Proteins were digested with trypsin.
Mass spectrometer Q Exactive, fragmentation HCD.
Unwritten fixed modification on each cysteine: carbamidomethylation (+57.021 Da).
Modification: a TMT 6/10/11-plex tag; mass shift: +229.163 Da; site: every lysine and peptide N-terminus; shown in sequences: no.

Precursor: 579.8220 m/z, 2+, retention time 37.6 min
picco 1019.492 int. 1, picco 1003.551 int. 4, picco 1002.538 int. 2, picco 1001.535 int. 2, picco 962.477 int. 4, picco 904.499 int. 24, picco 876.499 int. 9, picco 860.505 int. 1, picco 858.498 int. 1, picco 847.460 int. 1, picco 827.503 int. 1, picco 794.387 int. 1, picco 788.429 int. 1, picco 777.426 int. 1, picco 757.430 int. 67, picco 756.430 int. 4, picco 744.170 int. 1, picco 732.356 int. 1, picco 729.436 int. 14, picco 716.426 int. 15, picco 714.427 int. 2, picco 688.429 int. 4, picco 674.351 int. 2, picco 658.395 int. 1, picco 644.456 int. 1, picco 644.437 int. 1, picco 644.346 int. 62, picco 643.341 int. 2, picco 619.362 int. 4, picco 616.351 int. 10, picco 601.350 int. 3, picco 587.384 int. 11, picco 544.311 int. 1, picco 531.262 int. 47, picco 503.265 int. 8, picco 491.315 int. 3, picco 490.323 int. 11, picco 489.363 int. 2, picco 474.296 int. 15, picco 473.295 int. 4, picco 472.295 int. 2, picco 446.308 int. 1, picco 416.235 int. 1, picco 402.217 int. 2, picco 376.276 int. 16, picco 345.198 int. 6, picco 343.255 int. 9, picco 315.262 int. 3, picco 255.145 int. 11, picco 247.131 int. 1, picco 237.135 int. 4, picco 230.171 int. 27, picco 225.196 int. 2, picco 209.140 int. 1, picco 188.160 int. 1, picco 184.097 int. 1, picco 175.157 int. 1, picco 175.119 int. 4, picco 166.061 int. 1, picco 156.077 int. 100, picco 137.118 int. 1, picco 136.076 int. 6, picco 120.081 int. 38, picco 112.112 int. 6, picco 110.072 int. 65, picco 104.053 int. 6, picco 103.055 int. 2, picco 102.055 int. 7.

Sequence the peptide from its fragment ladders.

For precursor m/z 579.8220 and charge 2+: neutral mass 1157.629 Da.

b series, reading in from the N-terminus, initial value a proton (1.007):
b1 345.198: +344.191 = D with the terminal +229.16
b2 402.217: +57.019 = G
b3 531.262: +129.045 = E
b4 644.346: +113.084 = L/I
b5 757.430: +113.084 = L/I
b6 904.499: +147.069 = F
Final b -> MH+ less water: 236.13 = possibly H + V (order not shown)

These steps get as far as DGELLF{236.13}, leaving the gaps open. Any L could be I.

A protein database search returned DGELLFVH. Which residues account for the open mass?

236.13: VH, 236.127 by calculation
The peptide's calculated mass is 1157.628 Da.

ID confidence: firm, 98%
Annotation:
- 102.055: Imm-E
- 110.072: Imm-H
- 120.081: Imm-F
- 156.077: y1
- 230.171: whole tag
- 237.135: y2-H2O
- 255.145: y2
- 345.198: b1
- 402.217: b2
- 503.265: a3
- 531.262: b3
- 616.351: a4
- 644.346: b4
- 729.436: a5
- 757.430: b5
- 876.499: a6
- 904.499: b6